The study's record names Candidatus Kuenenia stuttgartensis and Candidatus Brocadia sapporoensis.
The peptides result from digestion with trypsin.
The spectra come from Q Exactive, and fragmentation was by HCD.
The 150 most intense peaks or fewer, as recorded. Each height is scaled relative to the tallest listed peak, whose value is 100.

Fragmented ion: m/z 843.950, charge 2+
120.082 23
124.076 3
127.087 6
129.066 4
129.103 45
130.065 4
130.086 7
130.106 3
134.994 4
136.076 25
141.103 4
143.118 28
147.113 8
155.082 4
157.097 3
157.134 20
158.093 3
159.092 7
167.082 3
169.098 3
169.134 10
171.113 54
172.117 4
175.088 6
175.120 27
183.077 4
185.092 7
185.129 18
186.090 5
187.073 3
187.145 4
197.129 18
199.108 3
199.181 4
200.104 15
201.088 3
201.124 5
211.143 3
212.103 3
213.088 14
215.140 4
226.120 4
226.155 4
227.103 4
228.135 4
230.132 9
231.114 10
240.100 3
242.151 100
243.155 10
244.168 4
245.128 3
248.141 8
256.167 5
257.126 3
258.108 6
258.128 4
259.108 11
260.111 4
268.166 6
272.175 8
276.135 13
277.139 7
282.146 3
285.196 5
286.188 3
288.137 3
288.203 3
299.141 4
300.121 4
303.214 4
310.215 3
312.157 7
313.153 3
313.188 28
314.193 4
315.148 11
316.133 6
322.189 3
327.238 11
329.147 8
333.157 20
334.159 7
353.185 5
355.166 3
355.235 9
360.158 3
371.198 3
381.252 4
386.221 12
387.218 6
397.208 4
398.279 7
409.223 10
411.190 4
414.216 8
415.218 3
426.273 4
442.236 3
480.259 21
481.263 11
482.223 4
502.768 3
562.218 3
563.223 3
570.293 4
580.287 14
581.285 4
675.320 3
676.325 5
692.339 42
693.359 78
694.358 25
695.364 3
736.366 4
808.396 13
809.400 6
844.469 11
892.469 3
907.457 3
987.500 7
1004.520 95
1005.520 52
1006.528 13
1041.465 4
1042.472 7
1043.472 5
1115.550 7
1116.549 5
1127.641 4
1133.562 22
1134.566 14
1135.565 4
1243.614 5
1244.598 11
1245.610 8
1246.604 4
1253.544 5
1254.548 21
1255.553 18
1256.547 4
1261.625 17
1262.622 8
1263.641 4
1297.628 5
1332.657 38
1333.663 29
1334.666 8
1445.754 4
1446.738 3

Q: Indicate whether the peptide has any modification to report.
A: No, there is none to report.

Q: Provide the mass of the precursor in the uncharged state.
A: 1685.885 Da, which is the difference m/z − 1.00728 multiplied by 2.

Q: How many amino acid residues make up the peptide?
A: The peptide is 16 residues long.

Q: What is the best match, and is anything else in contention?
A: GIAIAQEPVDLGNSFR
P(correct): 99%

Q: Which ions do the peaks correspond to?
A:
ion	m/z
b3	242.151
y9	1004.520
b2	171.113
y9 M+1	1005.520
y12	1332.657
y12 M+1	1333.663
a2	143.118
int(IAQ)	313.188
y1	175.120
imm(F)	120.082
y10	1133.562
int(IA-CO)	157.134
int(IA)	185.129
int(PV)	197.129
y11	1261.625
int(AQ)	200.104
y10 M+1	1134.566
y5	580.287
y9 M+2	1006.528
y7	808.396
y11-NH3	1244.598
a4	327.238
y3	409.223
b3 M+1	243.155
int(PV-CO)	169.134
b4	355.235
y12 M+2	1334.666
y11 M+1	1262.622
y11-NH3 M+1	1245.610
int(AQE)	329.147
int(PVD)	312.157
y10-H2O	1115.550
a5	398.279
y9-NH3	987.500
int(QE)	258.108
y7 M+1	809.400
y10-H2O M+1	1116.549
int(AIA)	256.167
y11-H2O	1243.614
int(EP)	227.103
b2 M+1	172.117
b5	426.273
y11-NH3 M+2	1246.604
y5 M+1	581.285
y13	1445.754
y10 M+2	1135.565
int(IAQ) M+1	314.193
int(QE-H2O)	240.100
y8	907.457
y2	322.189
y9++	502.768
y1-NH3	158.093
int(EP-CO)	199.108

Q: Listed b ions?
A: b2, b3, b4 and b5.

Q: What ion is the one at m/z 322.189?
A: m/z 322.189 is assigned as y2, that is, the last 2 residues (FR), charge 1+.

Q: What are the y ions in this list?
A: y1, y2, y3, y5, y7, y8, y9, y10, y11, y12 and y13.